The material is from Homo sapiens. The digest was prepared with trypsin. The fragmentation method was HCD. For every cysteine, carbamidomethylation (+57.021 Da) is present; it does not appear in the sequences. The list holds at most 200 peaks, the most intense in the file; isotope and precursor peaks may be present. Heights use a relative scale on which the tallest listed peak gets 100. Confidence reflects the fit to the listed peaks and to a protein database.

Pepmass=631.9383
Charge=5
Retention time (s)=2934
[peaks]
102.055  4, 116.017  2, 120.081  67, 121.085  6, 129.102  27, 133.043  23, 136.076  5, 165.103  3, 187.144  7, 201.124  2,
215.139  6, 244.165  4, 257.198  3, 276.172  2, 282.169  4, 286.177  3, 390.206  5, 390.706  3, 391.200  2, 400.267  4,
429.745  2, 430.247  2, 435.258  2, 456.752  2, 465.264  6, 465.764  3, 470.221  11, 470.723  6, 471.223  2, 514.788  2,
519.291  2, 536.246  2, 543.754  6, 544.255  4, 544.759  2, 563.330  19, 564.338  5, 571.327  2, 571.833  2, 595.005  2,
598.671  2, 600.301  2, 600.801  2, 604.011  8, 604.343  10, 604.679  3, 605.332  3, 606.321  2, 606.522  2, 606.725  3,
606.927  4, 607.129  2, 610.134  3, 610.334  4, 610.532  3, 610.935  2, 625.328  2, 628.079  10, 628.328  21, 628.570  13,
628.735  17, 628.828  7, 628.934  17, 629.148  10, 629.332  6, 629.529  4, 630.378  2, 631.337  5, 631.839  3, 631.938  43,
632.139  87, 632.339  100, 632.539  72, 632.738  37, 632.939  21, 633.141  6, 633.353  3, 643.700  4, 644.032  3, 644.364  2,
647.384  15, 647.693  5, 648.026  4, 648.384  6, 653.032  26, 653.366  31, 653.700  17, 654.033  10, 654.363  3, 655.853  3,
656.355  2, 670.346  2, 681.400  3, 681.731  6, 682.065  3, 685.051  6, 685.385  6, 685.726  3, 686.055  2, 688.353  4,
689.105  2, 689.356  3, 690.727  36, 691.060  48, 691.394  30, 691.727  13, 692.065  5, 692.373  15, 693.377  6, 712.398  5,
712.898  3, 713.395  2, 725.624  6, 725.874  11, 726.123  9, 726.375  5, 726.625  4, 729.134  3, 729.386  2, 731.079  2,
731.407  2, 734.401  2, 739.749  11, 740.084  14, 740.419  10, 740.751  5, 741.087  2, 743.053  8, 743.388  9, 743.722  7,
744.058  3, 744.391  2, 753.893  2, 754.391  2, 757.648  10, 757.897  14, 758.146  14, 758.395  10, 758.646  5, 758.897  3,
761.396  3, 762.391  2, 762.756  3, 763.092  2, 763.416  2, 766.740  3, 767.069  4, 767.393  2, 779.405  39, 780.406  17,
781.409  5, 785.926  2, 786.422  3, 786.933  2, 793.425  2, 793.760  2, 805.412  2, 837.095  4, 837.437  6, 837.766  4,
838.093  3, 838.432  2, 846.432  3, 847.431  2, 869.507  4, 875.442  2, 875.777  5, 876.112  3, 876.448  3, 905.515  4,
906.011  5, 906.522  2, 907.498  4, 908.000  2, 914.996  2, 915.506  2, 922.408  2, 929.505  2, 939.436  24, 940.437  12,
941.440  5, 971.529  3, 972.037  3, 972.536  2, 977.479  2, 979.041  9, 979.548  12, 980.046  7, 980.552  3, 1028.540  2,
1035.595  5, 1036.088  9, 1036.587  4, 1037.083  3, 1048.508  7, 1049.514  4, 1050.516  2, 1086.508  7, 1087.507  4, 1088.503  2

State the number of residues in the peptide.
26 residues.

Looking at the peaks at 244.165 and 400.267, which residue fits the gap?
The gap comes to 156.102. The residue that fits is arginine (R), residue mass 156.101.

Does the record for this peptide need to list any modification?
None.

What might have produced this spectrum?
{"KKFKDPNAPKRPPSAFFLFCSEYRPK": 0.99}

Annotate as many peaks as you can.
mz,ion
244.165,y2 +PK
400.267,y3 +R
563.330,y4 +Y
282.169,y4(2+)
692.373,y5 +E
779.405,y6 +S
390.206,y6(2+)
939.436,y7 +C
470.221,y7(2+)
1086.508,y8 +F
543.754,y8(2+)
600.301,y9(2+) +L
743.053,y18(3+)
766.740,y19(3+) +A
837.095,y21(3+) +PN
875.442,y22(3+) +D
606.321,y25(5+) +KFK
257.198,b2 +KK
129.102,b2(2+)
647.384,b5 +FKD
429.745,b7(2+) +PN
465.264,b8(2+) +A
905.515,b16(2+)
604.011,b16(3+)
979.041,b17(2+) +F
653.032,b17(3+)
1035.595,b18(2+) +L
690.727,b18(3+)
739.749,b19(3+) +F
761.396,y6-H2O
922.408,y7-NH3
456.752,b8-NH3(2+)
631.938,parent(5+)
276.172,int. KF
391.200,int. FKD
519.291,int. KFKD
536.246,int. SEYR
102.055,immonium E
120.081,immonium F
133.043,immonium C(cam)
136.076,immonium Y
121.085,immonium F+i
390.706,y6(2+)+i
430.247,b7(2+)+i
465.764,b8(2+)+i
470.723,y7(2+)+i
471.223,y7(2+)+2i
544.255,y8(2+)+i
544.759,y8(2+)+2i
564.338,y4+i
600.801,y9(2+)+i
604.343,b16(3+)+i
604.679,b16(3+)+2i
606.522,y25(5+)+i
606.725,y25(5+)+2i
606.927,y25(5+)+3i
632.139,parent(5+)+i
632.339,parent(5+)+2i
632.539,parent(5+)+3i
648.384,b5+i
653.366,b17(3+)+i
653.700,b17(3+)+2i
654.033,b17(3+)+3i
691.060,b18(3+)+i
691.394,b18(3+)+2i
691.727,b18(3+)+3i
693.377,y5+i
740.084,b19(3+)+i
740.419,b19(3+)+2i
740.751,b19(3+)+3i
743.388,y18(3+)+i
743.722,y18(3+)+2i
744.058,y18(3+)+3i
767.069,y19(3+)+i
780.406,y6+i
781.409,y6+2i
837.437,y21(3+)+i
837.766,y21(3+)+2i
838.093,y21(3+)+3i
875.777,y22(3+)+i
876.112,y22(3+)+2i
876.448,y22(3+)+3i
906.011,b16(2+)+i
940.437,y7+i
941.440,y7+2i
979.548,b17(2+)+i
980.046,b17(2+)+2i
980.552,b17(2+)+3i
1036.088,b18(2+)+i
1036.587,b18(2+)+2i
1037.083,b18(2+)+3i
1087.507,y8+i
1088.503,y8+2i